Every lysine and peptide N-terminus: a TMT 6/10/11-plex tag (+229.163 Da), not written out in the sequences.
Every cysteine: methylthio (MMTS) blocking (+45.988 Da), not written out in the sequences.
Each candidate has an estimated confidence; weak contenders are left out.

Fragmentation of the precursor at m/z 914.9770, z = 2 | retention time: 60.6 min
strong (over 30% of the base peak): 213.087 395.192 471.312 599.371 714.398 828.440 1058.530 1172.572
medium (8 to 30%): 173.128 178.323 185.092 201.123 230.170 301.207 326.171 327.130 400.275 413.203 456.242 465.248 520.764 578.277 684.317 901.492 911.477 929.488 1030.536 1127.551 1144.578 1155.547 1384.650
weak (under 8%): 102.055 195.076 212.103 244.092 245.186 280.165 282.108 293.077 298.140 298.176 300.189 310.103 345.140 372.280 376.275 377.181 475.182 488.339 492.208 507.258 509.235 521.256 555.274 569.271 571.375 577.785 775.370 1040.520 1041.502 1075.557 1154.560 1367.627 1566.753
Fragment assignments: 245.186 (y2), 301.207 (b1), 400.275 (b2), 471.312 (b3), 599.371 (b4), 714.398 (b5), 828.440 (b6), 929.488 (b7), 1058.530 (b8), 1172.572 (b9), 1384.650 (b11), 911.477 (b7-H2O), 1040.520 (b8-H2O), 1041.502 (b8-NH3), 1154.560 (b9-H2O), 1155.547 (b9-NH3), 1367.627 (b11-NH3), 1566.753 (b13-H2O), 372.280 (a2), 571.375 (a4), 901.492 (a7), 1030.536 (a8), 1144.578 (a9), 173.128 (int(LS-CO)), 185.092 (int(PD-CO)), 201.123 (int(LS)), 212.103 (int(NP)), 213.087 (int(PD)), 244.092 (int(QD)), 326.171 (int(PDL)), 327.130 (int(NPD)), 345.140 (int(NTE)), 413.203 (int(PDLS)), 102.055 (imm E), 230.170 (cleaved tag)
Suggested sequence: AVAQDNTENPDLSII (high)
Formula: C75[13C]4H130N19[15N]O29
Mass error: -1.2 ppm
Bonds covered: 11 of 14
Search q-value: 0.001
Source protein: Calsequestrin-1 (Casq1, O09165)
Position in protein: 305-319

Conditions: This one is from Mus musculus. Sample conditions: strain: C57BL/6J; material: quadriceps muscle; extract: TiO2 phosphopeptide enrichment (acetyl-lysine flow-through); sex: female; mixed groups: young, aged, aged + Corylin, pooled reference. The digestion used trypsin. Instrument used: Orbitrap Fusion Lumos.